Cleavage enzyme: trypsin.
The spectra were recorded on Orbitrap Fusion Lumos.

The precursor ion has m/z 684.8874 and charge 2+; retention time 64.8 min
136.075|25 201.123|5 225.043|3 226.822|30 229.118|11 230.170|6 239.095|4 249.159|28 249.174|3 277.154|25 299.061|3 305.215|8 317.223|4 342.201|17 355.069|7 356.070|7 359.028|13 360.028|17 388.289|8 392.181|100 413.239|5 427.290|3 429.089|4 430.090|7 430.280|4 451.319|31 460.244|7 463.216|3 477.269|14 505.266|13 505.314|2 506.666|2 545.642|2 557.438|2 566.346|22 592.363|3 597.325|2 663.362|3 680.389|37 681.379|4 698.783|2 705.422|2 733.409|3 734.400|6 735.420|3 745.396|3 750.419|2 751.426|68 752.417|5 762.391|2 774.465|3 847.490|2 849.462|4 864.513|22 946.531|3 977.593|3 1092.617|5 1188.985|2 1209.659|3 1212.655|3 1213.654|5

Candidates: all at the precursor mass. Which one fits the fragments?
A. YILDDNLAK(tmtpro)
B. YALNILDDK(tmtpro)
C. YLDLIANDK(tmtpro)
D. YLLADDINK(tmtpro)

Answer: C, YLDLIANDK(tmtpro).

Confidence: 0.99
Fragment matches:
- 136.075: immonium Y
- 201.123: int(LD-CO)
- 229.118: int(LD)
- 249.159: a2+
- 277.154: b2+
- 305.215: cleaved tag
- 342.201: int(LDL)
- 392.181: b3+
- 413.239: int(DLIA)
- 451.319: y1+
- 477.269: a4+
- 505.266: b4+
- 566.346: y2+
- 663.362: y3-NH3+
- 680.389: y3+
- 733.409: y4-H2O+
- 734.400: y4-NH3+
- 751.426: y4+
- 847.490: y5-NH3+
- 864.513: y5+
- 977.593: y6+
- 1092.617: y7+